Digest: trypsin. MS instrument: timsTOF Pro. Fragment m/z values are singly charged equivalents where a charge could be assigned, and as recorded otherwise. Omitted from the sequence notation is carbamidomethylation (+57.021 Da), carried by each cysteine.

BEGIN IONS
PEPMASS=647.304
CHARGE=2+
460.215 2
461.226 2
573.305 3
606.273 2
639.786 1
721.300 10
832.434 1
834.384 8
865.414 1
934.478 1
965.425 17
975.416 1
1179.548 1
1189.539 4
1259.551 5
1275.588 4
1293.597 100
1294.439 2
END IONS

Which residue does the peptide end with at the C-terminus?
K, lysine.

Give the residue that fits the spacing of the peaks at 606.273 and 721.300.
The match is aspartate (D): gap 115.027, residue mass 115.027.

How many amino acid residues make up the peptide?
The peptide is 11 residues long.

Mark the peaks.
precursor at 1293.60, y(9) at 965.43, y(7) at 721.30, y(8) at 834.38, b(4) at 573.31, y(6) at 606.27, y(10) at 1179.55

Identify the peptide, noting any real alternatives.
NK[+86.0368]MIDGESGEK
Chance of being right: 90%